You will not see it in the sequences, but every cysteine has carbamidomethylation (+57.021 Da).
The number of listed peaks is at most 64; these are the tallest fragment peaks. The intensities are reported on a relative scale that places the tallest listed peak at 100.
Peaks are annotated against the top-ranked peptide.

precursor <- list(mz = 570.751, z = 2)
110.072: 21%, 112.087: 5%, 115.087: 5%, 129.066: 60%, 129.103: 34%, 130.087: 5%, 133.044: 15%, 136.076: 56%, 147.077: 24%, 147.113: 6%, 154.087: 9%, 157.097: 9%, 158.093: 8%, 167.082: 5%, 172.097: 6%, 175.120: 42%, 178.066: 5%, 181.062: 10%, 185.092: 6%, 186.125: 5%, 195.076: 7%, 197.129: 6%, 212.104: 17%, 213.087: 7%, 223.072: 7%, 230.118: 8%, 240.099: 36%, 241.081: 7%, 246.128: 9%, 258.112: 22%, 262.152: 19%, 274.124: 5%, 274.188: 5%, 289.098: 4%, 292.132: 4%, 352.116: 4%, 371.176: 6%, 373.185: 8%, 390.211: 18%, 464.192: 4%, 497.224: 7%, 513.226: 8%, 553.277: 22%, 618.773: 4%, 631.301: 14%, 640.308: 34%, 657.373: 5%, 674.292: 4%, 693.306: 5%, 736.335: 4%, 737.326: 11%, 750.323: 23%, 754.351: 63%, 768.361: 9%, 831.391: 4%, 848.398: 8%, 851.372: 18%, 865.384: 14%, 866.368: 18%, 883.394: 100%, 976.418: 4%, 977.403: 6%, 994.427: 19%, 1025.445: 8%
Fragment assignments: 175.120 (y1 +R) | 262.152 (y2 +S) | 390.211 (y3 +Q) | 553.277 (y4 +Y) | 640.308 (y5 +S) | 754.351 (y6 +N) | 883.394 (y7 +E) | 258.112 (b2 +[+42.0106]-SQ) | 158.093 (y1-NH3) | 373.185 (y3-NH3) | 736.335 (y6-H2O) | 737.326 (y6-NH3) | 865.384 (y7-H2O) | 866.368 (y7-NH3) | 994.427 (y8-NH3) | 497.224 (y8-H2O++) | 240.099 (b2-H2O) | 241.081 (b2-NH3) | 292.132 (int. YQ) | 112.087 (immonium R-NH3) | 136.076 (immonium Y)
Sequence: [+42.0106]-SQENSYQSR [90%]
Mods: acetylation on the N-terminus; Molecular formula: C45H69N15O20; Monoisotopic mass: 1139.4843 Da; Backbone bonds with an ion: 7 of 8; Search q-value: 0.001; Precursor neutral mass: 1139.487 Da

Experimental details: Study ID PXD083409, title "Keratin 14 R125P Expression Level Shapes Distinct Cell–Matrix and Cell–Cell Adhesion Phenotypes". The biological material was derived from Homo sapiens. Recorded for this sample: material: integrin adhesion complexes from keratinocytes; time: 72 h culture; extract: DTBP-crosslinked integrin adhesion complex isolation, in-gel trypsin digestion. Proteins were cut into peptides with trypsin. Instrument = Q Exactive HF.